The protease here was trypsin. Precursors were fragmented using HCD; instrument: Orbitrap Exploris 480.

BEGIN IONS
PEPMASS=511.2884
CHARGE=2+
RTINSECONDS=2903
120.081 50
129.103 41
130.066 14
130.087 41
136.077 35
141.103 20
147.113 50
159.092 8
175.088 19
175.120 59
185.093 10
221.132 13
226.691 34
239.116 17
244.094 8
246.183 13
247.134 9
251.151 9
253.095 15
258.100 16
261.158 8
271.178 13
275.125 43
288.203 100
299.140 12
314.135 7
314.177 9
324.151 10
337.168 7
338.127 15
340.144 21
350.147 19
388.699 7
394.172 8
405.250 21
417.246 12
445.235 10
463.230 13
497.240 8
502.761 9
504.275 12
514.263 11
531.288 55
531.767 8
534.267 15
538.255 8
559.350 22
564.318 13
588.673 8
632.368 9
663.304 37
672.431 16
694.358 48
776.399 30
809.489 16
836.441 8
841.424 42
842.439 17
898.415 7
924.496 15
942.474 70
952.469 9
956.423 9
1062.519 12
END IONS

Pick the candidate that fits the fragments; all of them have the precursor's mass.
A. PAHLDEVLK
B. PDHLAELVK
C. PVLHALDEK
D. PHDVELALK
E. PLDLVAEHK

It is B, PDHLAELVK. b and y ions with a match: 3 for A, 12 for B, 2 for C, 3 for D and 1 for E.

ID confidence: 0.99
Explained peaks: y1 (147.113) | y2 (246.183) | y5 (559.350) | y6 (672.431) | y7 (809.489) | y7 2+ (405.250) | b3 (350.147) | b4 (463.230) | b5 (534.267) | b6 (663.304) | b7 (776.399) | b7 2+ (388.699) | y1-H2O (129.103) | y1-NH3 (130.087) | a2 (185.093)